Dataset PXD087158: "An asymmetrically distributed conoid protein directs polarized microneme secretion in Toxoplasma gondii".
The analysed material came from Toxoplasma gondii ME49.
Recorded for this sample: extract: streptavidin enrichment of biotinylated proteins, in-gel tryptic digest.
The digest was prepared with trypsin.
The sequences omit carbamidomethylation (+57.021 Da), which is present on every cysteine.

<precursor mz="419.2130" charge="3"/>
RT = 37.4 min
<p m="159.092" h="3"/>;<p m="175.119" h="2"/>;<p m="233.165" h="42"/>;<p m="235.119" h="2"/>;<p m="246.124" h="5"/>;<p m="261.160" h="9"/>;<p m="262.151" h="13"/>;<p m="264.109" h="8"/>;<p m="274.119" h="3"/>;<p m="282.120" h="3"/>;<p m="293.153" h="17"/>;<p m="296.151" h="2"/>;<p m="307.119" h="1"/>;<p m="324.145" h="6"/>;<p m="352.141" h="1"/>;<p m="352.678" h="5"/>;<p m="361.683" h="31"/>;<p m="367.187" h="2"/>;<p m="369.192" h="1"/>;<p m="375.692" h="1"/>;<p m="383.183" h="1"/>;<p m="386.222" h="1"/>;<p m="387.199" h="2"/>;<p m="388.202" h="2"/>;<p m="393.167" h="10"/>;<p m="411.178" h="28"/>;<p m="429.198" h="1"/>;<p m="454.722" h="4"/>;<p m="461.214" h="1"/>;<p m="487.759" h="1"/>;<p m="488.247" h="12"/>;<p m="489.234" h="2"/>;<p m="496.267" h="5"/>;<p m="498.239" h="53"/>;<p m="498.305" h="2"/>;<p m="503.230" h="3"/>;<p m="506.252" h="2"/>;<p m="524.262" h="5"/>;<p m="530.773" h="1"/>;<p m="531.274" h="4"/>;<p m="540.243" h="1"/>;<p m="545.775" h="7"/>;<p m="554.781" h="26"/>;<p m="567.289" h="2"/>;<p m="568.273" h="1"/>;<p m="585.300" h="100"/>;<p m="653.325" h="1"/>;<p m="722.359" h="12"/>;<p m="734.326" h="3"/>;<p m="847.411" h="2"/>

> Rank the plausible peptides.
1) FLSWHPPESR (confidence 0.99)

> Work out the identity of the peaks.
159.092: imm(W)
175.119: y1
233.165: a2
235.119: int HP
246.124: int SW-CO
261.160: b2
262.151: y2
274.119: int SW
293.153: y5^2
296.151: int WH-CO
324.145: int WH
352.678: y6-H2O^2
361.683: y6^2
375.692: b6-H2O^2
393.167: int SWH-H2O
411.178: int SWH
454.722: y7^2
461.214: int HPPE
488.247: y4
489.234: y8-H2O^2
498.239: y8^2
524.262: int LSWH
545.775: y9-H2O^2
554.781: y9^2
567.289: y5-H2O
568.273: y5-NH3
585.300: y5
653.325: b5-H2O
722.359: y6

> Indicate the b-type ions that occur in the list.
b2.

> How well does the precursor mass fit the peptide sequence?
With a calculated m/z of 419.2121, the error comes to +2.1 ppm.

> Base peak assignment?
For m/z 585.300, the assignment is y5: the last 5 residues (PPESR), charge 1+.

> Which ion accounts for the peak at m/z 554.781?
The ion y9^2 accounts for m/z 554.781: the last 9 residues (LSWHPPESR), charge 2+.